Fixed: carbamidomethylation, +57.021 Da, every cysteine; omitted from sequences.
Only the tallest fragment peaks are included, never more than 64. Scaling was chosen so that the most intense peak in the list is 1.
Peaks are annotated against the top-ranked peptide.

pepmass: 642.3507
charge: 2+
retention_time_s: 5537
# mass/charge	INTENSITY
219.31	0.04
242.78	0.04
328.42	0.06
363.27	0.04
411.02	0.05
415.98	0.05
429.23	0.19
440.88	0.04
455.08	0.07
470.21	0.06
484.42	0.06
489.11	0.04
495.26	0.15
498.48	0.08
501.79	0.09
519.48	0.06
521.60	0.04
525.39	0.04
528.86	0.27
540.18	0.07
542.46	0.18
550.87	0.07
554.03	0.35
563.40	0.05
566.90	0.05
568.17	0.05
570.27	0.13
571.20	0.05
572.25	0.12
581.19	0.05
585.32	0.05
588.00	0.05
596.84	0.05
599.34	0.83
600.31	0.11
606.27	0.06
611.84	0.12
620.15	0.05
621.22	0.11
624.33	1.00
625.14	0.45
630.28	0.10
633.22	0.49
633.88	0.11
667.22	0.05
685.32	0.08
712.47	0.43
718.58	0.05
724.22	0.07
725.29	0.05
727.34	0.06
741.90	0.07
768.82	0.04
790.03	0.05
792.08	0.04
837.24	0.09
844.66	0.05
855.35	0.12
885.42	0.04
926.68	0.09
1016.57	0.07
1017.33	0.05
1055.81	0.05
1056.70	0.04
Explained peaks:
y3 +TFR(+6.02)	429.23
y4 +L	542.46
y5 +G	599.34
y6 +L	712.47
y8 +DV	926.68
b5	572.25
b6 +L	685.32
b8 +GL	855.35
y4-NH3	525.39
b4-H2O	455.08
b6-H2O	667.22
parent-H2O(2+)	633.22
y5+i	600.31
ID: EDLDVLGLTFR(+6.02), 99%
Mods: a heavy SILAC label on R11 | Molecular formula: C51[13C]6H92N14O19 | Error: +0.3 ppm | Share of listed intensity explained: 36% | Cleavages seen: 5 of 10 | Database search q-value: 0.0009 | Protein match: Beta-arrestin-1 (Arrb1, Q8BWG8) | Residues the ladder does not order: E1-L3, D4-V5, T9-R11

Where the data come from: This one is from Mus musculus. Digested with trypsin. Acquisition was done on LTQ Orbitrap. Low-resolution MS/MS; allow 0.5 m/z on fragment masses.